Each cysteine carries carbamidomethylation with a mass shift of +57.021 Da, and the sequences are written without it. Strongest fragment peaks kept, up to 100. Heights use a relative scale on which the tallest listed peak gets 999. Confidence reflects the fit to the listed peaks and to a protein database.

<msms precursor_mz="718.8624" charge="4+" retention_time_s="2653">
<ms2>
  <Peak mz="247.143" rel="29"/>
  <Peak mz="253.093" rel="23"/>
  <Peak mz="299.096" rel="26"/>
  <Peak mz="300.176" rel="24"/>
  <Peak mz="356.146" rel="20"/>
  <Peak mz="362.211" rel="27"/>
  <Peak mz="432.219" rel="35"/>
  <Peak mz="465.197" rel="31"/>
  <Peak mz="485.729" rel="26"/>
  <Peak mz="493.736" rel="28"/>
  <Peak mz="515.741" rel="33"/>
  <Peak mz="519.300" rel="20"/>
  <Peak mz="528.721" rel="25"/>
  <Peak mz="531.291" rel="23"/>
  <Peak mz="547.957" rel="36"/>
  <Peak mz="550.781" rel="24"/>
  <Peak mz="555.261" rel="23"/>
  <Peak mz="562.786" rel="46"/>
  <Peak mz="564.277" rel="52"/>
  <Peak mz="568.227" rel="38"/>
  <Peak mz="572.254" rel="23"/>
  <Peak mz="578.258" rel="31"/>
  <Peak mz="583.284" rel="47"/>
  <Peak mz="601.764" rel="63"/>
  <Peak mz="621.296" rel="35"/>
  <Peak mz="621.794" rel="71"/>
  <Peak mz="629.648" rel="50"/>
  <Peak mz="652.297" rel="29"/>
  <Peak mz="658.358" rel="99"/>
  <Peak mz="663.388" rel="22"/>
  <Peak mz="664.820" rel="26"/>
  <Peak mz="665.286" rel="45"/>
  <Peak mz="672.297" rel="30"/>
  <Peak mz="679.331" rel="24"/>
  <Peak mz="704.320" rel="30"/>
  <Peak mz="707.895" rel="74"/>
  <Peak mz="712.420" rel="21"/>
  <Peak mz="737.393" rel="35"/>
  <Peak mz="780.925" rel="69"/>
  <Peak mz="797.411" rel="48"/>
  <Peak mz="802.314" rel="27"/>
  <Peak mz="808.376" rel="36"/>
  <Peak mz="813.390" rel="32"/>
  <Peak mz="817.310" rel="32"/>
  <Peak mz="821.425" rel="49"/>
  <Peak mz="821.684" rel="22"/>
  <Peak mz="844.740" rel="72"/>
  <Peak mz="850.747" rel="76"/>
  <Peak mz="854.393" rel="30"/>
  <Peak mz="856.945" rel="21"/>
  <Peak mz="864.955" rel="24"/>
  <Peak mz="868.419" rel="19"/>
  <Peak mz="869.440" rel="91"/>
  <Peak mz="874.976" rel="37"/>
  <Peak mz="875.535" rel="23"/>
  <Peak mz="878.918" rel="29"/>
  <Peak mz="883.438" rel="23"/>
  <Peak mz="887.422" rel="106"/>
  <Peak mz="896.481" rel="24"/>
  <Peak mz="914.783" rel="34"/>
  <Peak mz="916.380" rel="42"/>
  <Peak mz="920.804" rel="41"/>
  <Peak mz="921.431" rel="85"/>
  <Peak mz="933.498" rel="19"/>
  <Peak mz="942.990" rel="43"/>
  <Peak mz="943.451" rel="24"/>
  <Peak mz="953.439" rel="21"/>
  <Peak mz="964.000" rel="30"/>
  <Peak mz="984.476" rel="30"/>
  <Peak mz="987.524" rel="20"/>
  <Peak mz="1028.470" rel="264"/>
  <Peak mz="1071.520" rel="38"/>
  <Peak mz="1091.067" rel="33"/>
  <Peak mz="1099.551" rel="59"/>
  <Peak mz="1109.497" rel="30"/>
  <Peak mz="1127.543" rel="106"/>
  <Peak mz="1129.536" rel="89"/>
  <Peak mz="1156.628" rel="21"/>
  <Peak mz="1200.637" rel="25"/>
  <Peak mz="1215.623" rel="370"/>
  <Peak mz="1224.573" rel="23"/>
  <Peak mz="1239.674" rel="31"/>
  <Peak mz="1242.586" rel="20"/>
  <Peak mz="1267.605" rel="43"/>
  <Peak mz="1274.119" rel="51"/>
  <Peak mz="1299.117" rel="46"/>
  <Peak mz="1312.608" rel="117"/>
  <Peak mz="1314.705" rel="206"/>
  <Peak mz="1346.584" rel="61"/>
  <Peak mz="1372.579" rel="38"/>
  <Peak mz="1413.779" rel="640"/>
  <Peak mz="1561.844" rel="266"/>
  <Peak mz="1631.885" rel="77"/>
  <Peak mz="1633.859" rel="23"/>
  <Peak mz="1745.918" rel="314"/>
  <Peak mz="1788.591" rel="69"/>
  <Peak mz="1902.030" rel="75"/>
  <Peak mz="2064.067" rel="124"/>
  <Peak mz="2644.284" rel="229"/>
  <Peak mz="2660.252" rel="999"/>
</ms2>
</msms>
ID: LVIDDHDYGVNAFVVPLRDTDGNTVK, probability 90%
Calculated mass: 2871.4403 Da
Explained intensity: 55%
Bond coverage: 11 of 25
From protein: acyl-CoA oxidase (Fjoh_3394, A5FEF7)
Taxon: Flavobacterium johnsoniae
Fragment assignments:
y11+: 1215.623
y12+: 1314.705
y13+: 1413.779
y14++: 780.925
y15+: 1631.885
y16+: 1745.918
y18+: 1902.030
y23++: 1274.119
y24+: 2660.252
y24+++: 887.422
b7+: 808.376
b9+: 1028.470
b10+: 1127.543
b10++: 564.277
b11++: 621.296
b12+: 1312.608
y10-H2O++: 550.781
y16-NH3++: 864.955
y18-NH3++: 942.990
b8-H2O+: 953.439
b10-H2O++: 555.261
b11-NH3+: 1224.573
b16-NH3++: 869.440
a10+: 1099.551
FV internal: 247.143
DH internal: 253.093

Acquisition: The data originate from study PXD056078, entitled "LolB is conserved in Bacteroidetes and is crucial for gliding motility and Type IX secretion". The origin of the sample is Flavobacterium johnsoniae. The protein sample was treated with trypsin for digestion. Source instrument: timsTOF Pro.